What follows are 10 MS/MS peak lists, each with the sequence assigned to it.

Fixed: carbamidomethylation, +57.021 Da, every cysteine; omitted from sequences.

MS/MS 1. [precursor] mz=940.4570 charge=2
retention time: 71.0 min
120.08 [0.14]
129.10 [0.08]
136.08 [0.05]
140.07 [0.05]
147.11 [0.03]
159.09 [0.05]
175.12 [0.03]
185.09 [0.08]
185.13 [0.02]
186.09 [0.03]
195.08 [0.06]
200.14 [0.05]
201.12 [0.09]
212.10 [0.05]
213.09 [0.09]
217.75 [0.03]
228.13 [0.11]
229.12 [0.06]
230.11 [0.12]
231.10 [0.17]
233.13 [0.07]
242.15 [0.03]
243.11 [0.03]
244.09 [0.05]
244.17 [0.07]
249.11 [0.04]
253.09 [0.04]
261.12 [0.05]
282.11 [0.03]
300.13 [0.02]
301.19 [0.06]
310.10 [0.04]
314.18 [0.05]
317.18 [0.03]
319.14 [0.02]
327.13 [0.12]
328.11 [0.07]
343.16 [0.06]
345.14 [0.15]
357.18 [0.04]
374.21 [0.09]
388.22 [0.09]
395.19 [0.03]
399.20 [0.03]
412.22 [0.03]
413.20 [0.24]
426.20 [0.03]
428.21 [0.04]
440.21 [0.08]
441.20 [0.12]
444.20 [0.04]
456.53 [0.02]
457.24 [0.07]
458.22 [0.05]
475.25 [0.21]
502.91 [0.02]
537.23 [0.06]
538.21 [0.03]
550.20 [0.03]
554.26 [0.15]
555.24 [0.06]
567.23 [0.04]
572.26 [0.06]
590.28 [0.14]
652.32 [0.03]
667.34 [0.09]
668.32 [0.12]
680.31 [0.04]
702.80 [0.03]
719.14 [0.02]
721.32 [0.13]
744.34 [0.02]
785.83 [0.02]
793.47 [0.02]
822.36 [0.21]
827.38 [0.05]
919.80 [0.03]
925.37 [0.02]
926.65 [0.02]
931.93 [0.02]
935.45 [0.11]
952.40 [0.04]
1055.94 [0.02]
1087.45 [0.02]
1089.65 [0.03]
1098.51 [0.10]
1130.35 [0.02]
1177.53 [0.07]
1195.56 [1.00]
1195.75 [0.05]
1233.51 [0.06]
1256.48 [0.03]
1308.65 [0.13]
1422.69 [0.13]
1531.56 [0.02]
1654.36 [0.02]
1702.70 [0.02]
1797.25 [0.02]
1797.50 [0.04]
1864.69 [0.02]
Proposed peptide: QTDINLPYLTMDSSGPK, probability 0.99
Chemical formula: C81H130N20O29S
Monoisotopic mass: 1878.9033 Da
Marked peaks: 129.10 y1-H2O, 136.08 Y immonium, 147.11 y1, 200.14 int(IN-CO), 201.12 int(DI-CO), 212.10 b2-H2O, 213.09 b2-NH3, 228.13 int(IN), 229.12 int(DI), 230.11 b2, 233.13 int(PY-CO), 244.17 y2, 261.12 int(PY), 301.19 y3, 327.13 b3-H2O, 328.11 b3-NH3, 343.16 int(DIN), 345.14 b3, 374.21 int(LPY), 388.22 y4, 440.21 b4-H2O, 441.20 b4-NH3, 444.20 int(TDIN), 457.24 y5-H2O, 458.22 b4, 475.25 y5, 554.26 b5-H2O, 555.24 b5-NH3, 572.26 b5, 590.28 y6, 667.34 b6-H2O, 668.32 b6-NH3, 721.32 y7, 822.36 y8, 935.45 y9, 1098.51 y10, 1195.56 y11, 1308.65 y12, 1422.69 y13

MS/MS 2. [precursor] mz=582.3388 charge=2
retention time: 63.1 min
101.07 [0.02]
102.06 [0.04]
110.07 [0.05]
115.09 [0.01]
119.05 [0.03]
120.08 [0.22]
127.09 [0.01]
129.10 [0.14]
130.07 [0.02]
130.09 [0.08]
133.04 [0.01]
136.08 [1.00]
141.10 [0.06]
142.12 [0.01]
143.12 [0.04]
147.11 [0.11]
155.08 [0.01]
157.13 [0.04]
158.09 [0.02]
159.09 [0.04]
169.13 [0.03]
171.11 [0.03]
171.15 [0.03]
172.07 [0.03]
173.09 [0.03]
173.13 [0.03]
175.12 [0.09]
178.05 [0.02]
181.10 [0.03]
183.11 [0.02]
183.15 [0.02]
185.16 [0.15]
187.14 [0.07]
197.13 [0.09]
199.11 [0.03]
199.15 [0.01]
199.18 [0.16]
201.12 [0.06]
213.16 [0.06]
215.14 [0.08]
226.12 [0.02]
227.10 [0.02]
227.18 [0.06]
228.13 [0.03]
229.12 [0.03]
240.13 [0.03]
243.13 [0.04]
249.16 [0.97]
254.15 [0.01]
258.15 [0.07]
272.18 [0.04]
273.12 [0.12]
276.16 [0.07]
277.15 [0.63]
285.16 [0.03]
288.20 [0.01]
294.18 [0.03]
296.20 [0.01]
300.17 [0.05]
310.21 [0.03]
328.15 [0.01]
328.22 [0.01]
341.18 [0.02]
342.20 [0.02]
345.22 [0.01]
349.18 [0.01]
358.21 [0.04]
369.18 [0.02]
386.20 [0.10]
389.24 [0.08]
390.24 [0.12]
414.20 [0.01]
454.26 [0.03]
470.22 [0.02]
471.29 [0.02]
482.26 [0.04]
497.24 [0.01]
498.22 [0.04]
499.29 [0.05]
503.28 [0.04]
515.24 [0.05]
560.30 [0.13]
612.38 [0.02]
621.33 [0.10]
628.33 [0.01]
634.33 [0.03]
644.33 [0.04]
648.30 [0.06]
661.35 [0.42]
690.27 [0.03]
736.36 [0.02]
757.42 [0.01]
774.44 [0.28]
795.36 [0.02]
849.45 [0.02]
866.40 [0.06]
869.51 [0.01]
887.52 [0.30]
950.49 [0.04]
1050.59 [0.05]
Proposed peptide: LYLITGNLEK, probability 0.99
Chemical formula: C54H90N12O16
Monoisotopic mass: 1162.6598 Da
Marked peaks: 102.06 E immonium, 129.10 y1-H2O, 130.09 y1-NH3, 136.08 Y immonium, 147.11 y1, 172.07 int(GN), 187.14 int(IT-CO), 197.13 int(IT-H2O), 199.18 int(LI-CO), 215.14 int(IT), 227.18 int(LI), 228.13 int(NL), 243.13 int(LE), 249.16 a2, 258.15 y2-H2O, 273.12 int(TGN), 276.16 y2, 277.15 b2, 285.16 int(GNL), 310.21 int(LIT-H2O), 328.22 int(LIT), 386.20 int(ITGN), 389.24 y3, 390.24 b3, 414.20 int(GNLE), 503.28 y4, 560.30 y5, 644.33 y6-NH3, 661.35 y6, 774.44 y7, 869.51 y8-H2O, 887.52 y8, 1050.59 y9

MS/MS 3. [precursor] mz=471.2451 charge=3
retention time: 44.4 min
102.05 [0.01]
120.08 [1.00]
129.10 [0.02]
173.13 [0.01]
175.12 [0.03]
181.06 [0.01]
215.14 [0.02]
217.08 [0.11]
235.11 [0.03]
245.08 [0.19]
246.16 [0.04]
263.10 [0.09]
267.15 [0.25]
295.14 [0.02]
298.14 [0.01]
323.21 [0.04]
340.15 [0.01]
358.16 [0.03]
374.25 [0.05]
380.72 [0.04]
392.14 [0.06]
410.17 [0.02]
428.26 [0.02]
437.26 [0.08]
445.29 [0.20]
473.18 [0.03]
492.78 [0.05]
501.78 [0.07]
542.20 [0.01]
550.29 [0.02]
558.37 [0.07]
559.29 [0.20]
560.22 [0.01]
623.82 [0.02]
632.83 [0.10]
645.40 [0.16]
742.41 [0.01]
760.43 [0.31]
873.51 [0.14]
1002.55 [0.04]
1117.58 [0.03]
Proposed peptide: FFDELDSIAKAR, probability 0.99
Chemical formula: C64H98N16O20
Monoisotopic mass: 1410.7143 Da
Marked peaks: 102.05 E immonium, 120.08 F immonium, 175.12 y1, 217.08 int(DE-CO), 235.11 int(FD-CO), 245.08 int(DE), 246.16 y2, 263.10 int(FD), 267.15 a2, 295.14 b2, 323.21 y6²⁺, 340.15 int(DEL-H2O), 358.16 int(DEL), 374.25 y3, 380.72 y7²⁺, 392.14 int(FDE), 410.17 b3, 428.26 y4-NH3, 437.26 y8²⁺, 445.29 y4, 473.18 int(DELD), 492.78 y9-H2O²⁺, 501.78 y9²⁺, 550.29 y10-H2O²⁺, 558.37 y5, 559.29 y10²⁺, 623.82 y11-H2O²⁺, 632.83 y11²⁺, 645.40 y6, 742.41 y7-H2O, 760.43 y7, 873.51 y8, 1002.55 y9, 1117.58 y10

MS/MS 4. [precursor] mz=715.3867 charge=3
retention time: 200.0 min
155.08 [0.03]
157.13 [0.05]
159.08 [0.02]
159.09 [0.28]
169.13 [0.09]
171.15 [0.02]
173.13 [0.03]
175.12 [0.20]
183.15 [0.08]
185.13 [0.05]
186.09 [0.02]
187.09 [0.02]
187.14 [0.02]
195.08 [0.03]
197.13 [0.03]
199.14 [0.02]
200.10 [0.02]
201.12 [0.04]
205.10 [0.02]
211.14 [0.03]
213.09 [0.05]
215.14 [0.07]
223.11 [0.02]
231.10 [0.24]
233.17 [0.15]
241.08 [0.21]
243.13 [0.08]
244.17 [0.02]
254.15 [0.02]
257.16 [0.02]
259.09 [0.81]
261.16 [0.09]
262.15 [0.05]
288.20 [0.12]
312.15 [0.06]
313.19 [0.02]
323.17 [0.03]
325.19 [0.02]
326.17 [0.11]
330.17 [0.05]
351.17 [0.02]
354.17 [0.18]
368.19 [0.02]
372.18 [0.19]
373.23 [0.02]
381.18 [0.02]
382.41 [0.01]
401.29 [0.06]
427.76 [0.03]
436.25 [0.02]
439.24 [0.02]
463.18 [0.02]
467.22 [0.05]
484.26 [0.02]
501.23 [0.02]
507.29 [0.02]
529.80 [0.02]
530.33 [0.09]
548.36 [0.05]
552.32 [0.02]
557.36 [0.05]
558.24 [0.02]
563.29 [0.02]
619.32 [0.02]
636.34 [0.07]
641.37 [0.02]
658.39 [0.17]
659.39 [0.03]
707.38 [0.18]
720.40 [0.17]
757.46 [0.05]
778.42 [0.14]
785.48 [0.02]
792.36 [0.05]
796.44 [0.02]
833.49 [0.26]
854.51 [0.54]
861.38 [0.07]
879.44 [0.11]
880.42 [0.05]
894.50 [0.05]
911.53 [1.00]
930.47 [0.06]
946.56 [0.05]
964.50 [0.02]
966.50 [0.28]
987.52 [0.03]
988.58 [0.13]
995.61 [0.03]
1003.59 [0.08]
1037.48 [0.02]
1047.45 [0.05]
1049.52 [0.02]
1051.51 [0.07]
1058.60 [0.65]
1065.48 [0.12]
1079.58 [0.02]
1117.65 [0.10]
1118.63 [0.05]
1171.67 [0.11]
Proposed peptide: DMRIAKEEIFGPVQEILR, probability 0.90
Chemical formula: C95H158N26O28S
Monoisotopic mass: 2143.1460 Da
Marked peaks: 175.12 y1, 254.15 int(GPV), 288.20 y2, 325.19 int(PVQ), 354.17 int(EEI-H2O), 372.18 int(EEI), 401.29 y3, 427.76 y7²⁺, 529.80 y9²⁺, 530.33 y4, 641.37 y5-NH3, 658.39 y5, 757.46 y6, 854.51 y7, 894.50 y8-NH3, 911.53 y8, 1058.60 y9, 1171.67 y10

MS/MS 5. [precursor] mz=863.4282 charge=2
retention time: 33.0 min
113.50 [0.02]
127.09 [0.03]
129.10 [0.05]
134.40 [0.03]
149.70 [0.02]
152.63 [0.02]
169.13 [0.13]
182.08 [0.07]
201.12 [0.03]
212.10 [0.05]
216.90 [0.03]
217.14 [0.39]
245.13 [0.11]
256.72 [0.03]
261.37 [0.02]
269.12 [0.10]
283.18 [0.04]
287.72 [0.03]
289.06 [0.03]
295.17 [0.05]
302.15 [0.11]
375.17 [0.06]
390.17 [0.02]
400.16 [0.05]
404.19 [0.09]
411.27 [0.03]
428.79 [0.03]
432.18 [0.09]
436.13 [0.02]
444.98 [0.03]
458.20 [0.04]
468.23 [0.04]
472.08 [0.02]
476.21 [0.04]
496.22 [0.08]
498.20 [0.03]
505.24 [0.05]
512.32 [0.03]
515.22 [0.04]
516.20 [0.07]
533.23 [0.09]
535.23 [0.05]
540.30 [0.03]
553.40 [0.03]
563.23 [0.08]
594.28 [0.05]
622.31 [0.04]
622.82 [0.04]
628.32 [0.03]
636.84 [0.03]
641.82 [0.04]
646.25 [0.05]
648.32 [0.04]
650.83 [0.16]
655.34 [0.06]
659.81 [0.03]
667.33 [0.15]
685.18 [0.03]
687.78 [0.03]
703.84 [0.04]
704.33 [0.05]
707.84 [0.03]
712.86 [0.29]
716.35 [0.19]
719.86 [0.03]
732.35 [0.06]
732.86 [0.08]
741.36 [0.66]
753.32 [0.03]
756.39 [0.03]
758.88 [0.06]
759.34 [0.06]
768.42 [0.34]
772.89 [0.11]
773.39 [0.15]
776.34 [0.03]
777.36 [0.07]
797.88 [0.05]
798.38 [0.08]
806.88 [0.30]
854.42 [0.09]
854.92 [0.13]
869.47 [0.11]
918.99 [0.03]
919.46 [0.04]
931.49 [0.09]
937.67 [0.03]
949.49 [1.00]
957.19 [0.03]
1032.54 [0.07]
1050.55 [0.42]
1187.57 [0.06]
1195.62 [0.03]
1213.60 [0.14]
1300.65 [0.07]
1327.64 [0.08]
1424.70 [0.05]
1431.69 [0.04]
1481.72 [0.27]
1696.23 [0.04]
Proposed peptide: IMGPNYTPGKKEDLY, probability 0.99
Chemical formula: C78H120N18O24S
Monoisotopic mass: 1724.8444 Da
Marked peaks: 182.08 y1, 212.10 int(PN), 217.14 a2, 245.13 b2, 269.12 int(GPN), 283.18 int(PGK), 295.17 y2, 302.15 b3, 375.17 int(PNY), 400.16 int(MGPN), 411.27 int(PGKK), 432.18 int(GPNY), 476.21 int(PNYT), 496.22 b5-NH3, 655.34 int(PGKKED), 667.33 y5, 703.84 y12-H2O²⁺, 704.33 y12-NH3²⁺, 707.84 b13-NH3²⁺, 712.86 y12²⁺, 716.35 b13²⁺, 741.36 y13²⁺, 759.34 b7-H2O, 772.89 b14²⁺, 773.39 b14²⁺ 13C, 777.36 b7, 797.88 y14-H2O²⁺, 798.38 y14-NH3²⁺, 806.88 y14²⁺, 854.42 p-H2O²⁺, 854.92 p-NH3²⁺, 931.49 y8-H2O, 949.49 y8, 1032.54 y9-H2O, 1050.55 y9, 1213.60 y10, 1327.64 y11, 1424.70 y12, 1431.69 b13, 1481.72 y13

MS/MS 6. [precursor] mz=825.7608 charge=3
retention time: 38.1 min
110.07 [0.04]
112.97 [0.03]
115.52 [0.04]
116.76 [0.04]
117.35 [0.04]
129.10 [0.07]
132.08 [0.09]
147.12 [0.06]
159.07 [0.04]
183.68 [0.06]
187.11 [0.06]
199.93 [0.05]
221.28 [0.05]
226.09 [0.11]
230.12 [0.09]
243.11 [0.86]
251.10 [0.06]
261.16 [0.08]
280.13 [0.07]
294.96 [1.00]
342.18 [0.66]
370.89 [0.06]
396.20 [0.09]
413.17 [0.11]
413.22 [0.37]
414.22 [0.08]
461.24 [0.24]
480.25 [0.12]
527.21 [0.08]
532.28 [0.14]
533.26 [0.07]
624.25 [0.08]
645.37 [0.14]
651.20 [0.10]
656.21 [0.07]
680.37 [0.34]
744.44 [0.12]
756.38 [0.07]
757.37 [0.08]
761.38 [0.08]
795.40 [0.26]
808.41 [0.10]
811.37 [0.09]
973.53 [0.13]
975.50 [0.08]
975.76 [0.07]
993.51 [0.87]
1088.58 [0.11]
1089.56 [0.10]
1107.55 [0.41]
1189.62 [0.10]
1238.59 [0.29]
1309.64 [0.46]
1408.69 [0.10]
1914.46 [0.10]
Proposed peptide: RLIGDAAKNQVAMNPTN[Deamidated]TVFDAK, probability 0.90
Chemical formula: C106H175N31O35S
Monoisotopic mass: 2474.2588 Da
Marked peaks: 129.10 y1-H2O, 147.12 y1, 342.18 int(NQV), 413.22 int(NQVA), 480.25 y4, 680.37 y6, 795.40 y7, 975.50 y9-H2O, 993.51 y9, 1107.55 y10, 1238.59 y11, 1309.64 y12, 1408.69 y13

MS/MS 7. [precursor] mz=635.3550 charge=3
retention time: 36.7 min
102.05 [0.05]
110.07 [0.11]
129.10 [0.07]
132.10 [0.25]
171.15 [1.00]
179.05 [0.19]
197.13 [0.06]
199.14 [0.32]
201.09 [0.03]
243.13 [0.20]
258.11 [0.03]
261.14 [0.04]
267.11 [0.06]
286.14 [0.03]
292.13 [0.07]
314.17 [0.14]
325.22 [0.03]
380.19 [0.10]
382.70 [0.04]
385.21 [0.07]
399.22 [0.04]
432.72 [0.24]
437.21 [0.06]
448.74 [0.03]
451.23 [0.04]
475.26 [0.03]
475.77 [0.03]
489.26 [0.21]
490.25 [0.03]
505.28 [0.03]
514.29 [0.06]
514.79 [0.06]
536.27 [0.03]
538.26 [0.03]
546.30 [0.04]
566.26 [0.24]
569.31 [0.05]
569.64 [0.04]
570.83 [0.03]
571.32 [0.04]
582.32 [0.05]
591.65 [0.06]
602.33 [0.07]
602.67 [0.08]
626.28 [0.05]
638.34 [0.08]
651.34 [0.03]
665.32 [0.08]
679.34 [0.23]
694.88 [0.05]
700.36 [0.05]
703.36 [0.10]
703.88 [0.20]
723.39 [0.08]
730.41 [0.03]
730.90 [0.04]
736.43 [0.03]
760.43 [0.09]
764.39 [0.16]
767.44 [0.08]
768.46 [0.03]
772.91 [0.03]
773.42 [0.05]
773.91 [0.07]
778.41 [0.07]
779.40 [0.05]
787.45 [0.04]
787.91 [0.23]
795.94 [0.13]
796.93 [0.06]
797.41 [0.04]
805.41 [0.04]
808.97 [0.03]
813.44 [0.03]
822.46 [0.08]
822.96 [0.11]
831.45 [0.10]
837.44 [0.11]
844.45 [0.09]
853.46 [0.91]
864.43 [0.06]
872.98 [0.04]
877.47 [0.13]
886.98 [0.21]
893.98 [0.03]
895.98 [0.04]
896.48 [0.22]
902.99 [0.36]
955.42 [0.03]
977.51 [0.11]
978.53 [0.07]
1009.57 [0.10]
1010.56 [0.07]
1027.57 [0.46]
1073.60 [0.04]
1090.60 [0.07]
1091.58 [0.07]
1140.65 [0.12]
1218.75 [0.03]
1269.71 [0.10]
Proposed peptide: VVDALHEIPVKKGEGAEL, probability 0.99
Chemical formula: C85H142N22O27
Monoisotopic mass: 1903.0415 Da
Marked peaks: 102.05 E immonium, 110.07 H immonium, 132.10 y1, 171.15 a2, 197.13 int(PV), 199.14 b2, 201.09 int(AE), 243.13 y2-H2O, 258.11 int(EGA), 261.14 y2, 267.11 int(HE), 286.14 int(VDA), 314.17 b3, 325.22 int(PVK), 380.19 int(LHE), 382.70 b7²⁺, 385.21 b4, 399.22 int(VDAL), 437.21 int(DALH), 451.23 int(ALHE), 505.28 y10-H2O²⁺, 514.29 y10²⁺, 514.79 y10²⁺ 13C, 570.83 y11²⁺, 602.33 y17³⁺, 602.67 y17³⁺ 13C, 694.88 y13-H2O²⁺, 703.36 y7, 703.88 y13²⁺, 760.43 y14²⁺, 764.39 b7, 795.94 y15²⁺, 813.44 y8-H2O, 822.46 b16²⁺, 831.45 y8, 844.45 y16-H2O²⁺, 853.46 y16²⁺, 877.47 b8, 886.98 b17²⁺, 893.98 y17-H2O²⁺, 902.99 y17²⁺, 1009.57 y10-H2O, 1010.56 y10-NH3, 1027.57 y10, 1073.60 b10, 1140.65 y11, 1269.71 y12

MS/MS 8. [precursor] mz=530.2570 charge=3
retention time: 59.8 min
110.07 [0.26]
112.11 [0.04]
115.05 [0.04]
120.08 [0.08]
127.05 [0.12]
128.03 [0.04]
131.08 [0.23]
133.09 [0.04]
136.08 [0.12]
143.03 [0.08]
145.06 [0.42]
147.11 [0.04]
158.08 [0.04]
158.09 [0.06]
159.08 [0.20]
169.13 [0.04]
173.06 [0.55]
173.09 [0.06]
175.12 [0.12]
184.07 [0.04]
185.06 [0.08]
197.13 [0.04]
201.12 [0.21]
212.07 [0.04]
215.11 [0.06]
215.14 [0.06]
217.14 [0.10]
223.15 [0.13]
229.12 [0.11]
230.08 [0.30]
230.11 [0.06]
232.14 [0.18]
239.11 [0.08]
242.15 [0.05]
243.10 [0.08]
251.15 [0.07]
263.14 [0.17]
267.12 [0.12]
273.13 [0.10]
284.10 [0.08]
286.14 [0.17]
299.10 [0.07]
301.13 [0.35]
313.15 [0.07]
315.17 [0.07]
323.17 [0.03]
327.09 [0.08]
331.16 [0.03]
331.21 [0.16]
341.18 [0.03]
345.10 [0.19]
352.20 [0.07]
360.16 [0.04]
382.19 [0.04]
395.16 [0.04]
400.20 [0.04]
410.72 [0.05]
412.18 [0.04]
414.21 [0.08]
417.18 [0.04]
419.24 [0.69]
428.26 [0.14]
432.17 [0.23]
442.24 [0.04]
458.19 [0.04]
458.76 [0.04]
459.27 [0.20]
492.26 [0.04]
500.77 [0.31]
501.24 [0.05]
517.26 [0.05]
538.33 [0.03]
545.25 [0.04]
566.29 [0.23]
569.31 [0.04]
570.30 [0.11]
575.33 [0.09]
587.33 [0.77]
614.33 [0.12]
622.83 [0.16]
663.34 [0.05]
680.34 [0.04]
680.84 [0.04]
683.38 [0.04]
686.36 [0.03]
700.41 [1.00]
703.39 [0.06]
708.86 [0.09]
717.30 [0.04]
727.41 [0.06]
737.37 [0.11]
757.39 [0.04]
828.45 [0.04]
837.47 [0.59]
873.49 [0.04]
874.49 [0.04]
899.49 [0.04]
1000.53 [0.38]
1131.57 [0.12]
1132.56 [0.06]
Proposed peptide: N[Deamidated]GGDLMYHIQQVGR, probability 0.99
Chemical formula: C67H105N21O22S
Monoisotopic mass: 1587.7464 Da
Marked peaks: 110.07 H immonium, 115.05 int(GG), 136.08 Y immonium, 145.06 a2, 158.09 y1-NH3, 173.06 b2, 175.12 y1, 201.12 int(DL-CO), 212.07 b3-H2O, 215.11 y2-NH3, 223.15 int(HI-CO), 229.12 int(DL), 230.08 b3, 232.14 y2, 242.15 int(IQ), 251.15 int(HI), 273.13 int(YH-CO), 286.14 int(GDL), 301.13 int(YH), 327.09 b4-H2O, 331.21 y3, 345.10 b4, 360.16 int(DLM), 410.72 y7-NH3²⁺, 414.21 int(YHI), 417.18 int(GDLM), 419.24 y7²⁺, 432.17 int(MYH), 442.24 y4-NH3, 458.19 b5, 459.27 y4, 492.26 y8-NH3²⁺, 500.77 y8²⁺, 545.25 int(LMYH), 566.29 y9²⁺, 570.30 y5-NH3, 587.33 y5, 622.83 y10²⁺, 680.34 y11²⁺, 680.84 y11²⁺ 13C, 683.38 y6-NH3, 700.41 y6, 708.86 y12²⁺, 737.37 y13²⁺, 837.47 y7, 1000.53 y8, 1131.57 y9

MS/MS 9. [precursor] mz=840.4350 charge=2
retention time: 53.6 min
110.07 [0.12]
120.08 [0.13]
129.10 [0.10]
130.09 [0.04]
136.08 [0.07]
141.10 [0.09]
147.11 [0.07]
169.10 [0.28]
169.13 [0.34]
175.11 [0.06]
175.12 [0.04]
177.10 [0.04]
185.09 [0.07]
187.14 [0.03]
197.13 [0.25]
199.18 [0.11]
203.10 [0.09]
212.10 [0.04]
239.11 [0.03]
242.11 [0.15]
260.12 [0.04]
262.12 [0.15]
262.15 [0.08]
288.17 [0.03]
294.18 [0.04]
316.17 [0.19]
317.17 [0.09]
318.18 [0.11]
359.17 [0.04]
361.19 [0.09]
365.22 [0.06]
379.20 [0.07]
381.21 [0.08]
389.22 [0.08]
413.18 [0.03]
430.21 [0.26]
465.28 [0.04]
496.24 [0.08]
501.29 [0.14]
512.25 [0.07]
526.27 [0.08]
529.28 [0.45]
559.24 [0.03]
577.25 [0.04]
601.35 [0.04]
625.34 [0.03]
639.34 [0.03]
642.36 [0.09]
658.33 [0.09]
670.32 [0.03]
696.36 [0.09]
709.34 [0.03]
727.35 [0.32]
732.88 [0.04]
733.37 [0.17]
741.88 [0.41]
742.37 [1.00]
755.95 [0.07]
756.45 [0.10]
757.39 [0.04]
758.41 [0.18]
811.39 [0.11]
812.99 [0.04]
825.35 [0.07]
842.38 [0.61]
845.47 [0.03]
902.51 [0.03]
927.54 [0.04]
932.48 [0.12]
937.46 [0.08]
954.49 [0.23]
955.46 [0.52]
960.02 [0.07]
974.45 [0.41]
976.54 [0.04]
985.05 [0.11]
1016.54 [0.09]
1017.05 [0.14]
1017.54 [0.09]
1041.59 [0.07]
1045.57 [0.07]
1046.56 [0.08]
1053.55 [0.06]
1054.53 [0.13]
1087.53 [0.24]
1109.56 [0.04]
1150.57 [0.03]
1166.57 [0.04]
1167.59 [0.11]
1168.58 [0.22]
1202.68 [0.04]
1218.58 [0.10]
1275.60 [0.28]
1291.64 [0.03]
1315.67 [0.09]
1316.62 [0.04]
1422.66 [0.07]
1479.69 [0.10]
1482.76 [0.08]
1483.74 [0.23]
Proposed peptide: PVPAFNVIN[Deamidated]GGSHAGNK, probability 0.99
Chemical formula: C74H114N22O23
Monoisotopic mass: 1678.8427 Da
Marked peaks: 110.07 H immonium, 120.08 F immonium, 129.10 y1-H2O, 130.09 y1-NH3, 141.10 int(PA-CO), 147.11 y1, 169.10 int(PA), 169.13 a2, 197.13 b2, 262.12 int(FN), 294.18 b3, 316.17 int(PAF), 318.18 y3, 361.19 int(FNV), 365.22 b4, 389.22 y4, 413.18 y9-NH3²⁺, 430.21 int(PAFN), 526.27 y5, 529.28 int(PAFNV), 642.36 int(PAFNVI), 658.33 y13²⁺, 670.32 y7, 709.34 y8-H2O, 727.35 y8, 733.37 y15-H2O²⁺, 742.37 y15²⁺, 825.35 y9-NH3, 842.38 y9, 937.46 y10-H2O, 955.46 y10, 1054.53 y11, 1150.57 y12-H2O, 1168.58 y12, 1291.64 b13, 1483.74 y15

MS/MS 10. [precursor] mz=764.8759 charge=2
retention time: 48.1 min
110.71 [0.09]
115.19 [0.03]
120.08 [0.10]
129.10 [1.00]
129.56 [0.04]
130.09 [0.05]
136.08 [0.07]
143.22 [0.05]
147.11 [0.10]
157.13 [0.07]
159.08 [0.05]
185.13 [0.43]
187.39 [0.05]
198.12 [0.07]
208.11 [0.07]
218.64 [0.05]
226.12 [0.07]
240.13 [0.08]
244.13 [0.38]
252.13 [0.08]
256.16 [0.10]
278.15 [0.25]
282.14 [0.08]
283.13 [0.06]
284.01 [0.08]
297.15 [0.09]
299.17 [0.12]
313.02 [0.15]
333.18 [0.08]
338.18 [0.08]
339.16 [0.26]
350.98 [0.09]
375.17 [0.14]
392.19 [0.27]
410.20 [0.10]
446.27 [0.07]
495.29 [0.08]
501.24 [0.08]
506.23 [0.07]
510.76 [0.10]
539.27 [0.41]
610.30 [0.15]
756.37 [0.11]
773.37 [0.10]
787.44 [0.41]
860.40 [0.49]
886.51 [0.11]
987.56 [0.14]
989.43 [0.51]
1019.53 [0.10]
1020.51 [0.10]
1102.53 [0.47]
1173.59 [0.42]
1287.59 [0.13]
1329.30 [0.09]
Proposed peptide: [Acetyl]-AKNALESYAFNMK, probability 0.99
Chemical formula: C68H105N17O21S
Monoisotopic mass: 1527.7392 Da
Marked peaks: 120.08 F immonium, 129.10 y1-H2O, 130.09 y1-NH3, 136.08 Y immonium, 147.11 y1, 157.13 int(AL-CO), 185.13 int(AL), 278.15 y2, 299.17 int(NAL), 338.18 b3-H2O, 339.16 b3-NH3, 375.17 y3-NH3, 392.19 y3, 410.20 b4-NH3, 539.27 y4, 610.30 y5, 756.37 p-NH3²⁺, 773.37 y6, 860.40 y7, 989.43 y8, 1102.53 y9, 1287.59 y11

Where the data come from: The sample is from Homo sapiens. Tandem mass spectra were obtained by HCD.